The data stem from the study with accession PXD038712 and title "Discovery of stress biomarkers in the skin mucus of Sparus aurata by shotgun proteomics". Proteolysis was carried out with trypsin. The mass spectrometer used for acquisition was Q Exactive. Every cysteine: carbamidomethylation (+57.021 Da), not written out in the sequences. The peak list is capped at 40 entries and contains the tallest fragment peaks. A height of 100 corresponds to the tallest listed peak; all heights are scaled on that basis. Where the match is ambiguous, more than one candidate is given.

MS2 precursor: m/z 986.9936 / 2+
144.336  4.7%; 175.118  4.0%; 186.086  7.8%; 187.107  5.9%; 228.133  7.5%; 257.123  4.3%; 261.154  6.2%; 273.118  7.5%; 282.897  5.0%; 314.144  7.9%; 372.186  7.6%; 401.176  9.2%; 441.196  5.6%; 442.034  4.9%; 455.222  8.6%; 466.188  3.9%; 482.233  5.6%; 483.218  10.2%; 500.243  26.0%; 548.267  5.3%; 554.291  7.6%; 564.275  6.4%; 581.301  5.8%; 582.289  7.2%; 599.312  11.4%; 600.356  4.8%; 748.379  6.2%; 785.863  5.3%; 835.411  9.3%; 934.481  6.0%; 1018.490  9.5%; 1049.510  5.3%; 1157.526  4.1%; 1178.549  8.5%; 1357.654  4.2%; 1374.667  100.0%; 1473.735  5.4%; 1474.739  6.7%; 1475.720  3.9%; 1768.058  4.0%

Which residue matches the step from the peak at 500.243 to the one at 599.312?
Subtraction gives 99.069, which matches the residue mass of valine (V) (99.068).

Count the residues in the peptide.
The peptide is 19 residues long.

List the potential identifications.
VSGQQVPVEDVSSLSDQAK
Chance of being right: 99%
Other contenders: none found

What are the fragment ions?
y5 (548.267), y7 (748.379), y8 (835.411), y9 (934.481), y10 (1049.510), y11 (1178.549), y13 (1374.667), y14 (1473.735), b2 (187.107), b4 (372.186), b5 (500.243), b6 (599.312), b5-H2O (482.233), b5-NH3 (483.218), b6-H2O (581.301), b6-NH3 (582.289), internal GQ (186.086), internal QV (228.133), internal QQ (257.123), internal SGQ (273.118), internal GQQ (314.144), internal SGQQ (401.176), internal PVED (441.196), y14 iso1 (1474.739)

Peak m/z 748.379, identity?
The signal at m/z 748.379 is annotated y7: the last 7 residues (SLSDQAK), charge 1+.

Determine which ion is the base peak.
At m/z 1374.667: y13, corresponding to the last 13 residues (PVEDVSSLSDQAK), charge 1+.

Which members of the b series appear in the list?
b2, b4, b5 and b6.